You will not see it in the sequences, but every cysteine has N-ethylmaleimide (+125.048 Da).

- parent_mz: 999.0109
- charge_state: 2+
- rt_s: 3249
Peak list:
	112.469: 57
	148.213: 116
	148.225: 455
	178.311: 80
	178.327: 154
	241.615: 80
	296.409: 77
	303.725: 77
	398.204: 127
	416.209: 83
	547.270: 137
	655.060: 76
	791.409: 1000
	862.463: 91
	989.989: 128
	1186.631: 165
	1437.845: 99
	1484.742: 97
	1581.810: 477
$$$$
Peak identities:
b4-H2O 398.204
b4 416.209
y5 547.270
y15^2+ 791.409
y11 1186.631
y14 1484.742
y15 1581.810
Shortlist:
1. QSSLPPSNPNLTTISPTDK, probable, 90%
Mods: none | Chemical formula: C85H141N23O32 | Error: -2.0 ppm | Explained intensity: 58% | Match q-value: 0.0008 | Species: Rhodotorula toruloides | Precursor neutral mass: 1996.007 Da

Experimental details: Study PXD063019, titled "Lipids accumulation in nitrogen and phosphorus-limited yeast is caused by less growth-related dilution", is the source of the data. Organisms in this study: Yarrowia lipolytica and Rhodotorula toruloides. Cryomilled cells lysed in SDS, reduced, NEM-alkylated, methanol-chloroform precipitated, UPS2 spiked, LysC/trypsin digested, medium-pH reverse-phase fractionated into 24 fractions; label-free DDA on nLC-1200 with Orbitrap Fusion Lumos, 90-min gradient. Protease: trypsin. These are HCD spectra.